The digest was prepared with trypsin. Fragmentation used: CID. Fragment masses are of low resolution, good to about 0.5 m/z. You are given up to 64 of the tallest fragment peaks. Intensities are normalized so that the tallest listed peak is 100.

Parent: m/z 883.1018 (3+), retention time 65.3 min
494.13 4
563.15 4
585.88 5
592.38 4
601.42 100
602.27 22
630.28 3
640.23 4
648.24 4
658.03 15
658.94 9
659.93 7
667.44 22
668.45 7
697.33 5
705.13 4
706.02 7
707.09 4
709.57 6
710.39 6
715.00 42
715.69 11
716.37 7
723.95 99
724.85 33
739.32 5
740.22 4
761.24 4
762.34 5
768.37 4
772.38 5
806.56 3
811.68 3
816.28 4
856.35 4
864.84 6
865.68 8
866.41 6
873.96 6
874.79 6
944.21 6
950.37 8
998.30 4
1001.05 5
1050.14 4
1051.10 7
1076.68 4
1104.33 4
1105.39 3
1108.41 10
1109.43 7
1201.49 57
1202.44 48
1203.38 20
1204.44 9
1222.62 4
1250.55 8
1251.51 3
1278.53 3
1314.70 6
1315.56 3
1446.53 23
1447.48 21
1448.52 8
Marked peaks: y11^2 at 601.42; y6-H2O at 630.28; y6 at 648.24; y12^2 at 658.03; b11^2 at 667.44; b12-H2O^2 at 715.00; b12^2 at 723.95; y7 at 761.24; b13^2 at 772.38; b16^2 at 944.21; b18^2 at 1050.14; y11 at 1201.49; y11 iso1 at 1202.44; b21^2 at 1222.62; y12 at 1314.70; b12 at 1446.53; b12 iso1 at 1447.48
Candidates: {"LREEPNTSDQYLPPFVIVDDN(+0.98)GK": "likely"}
Observed mass: 2646.284 Da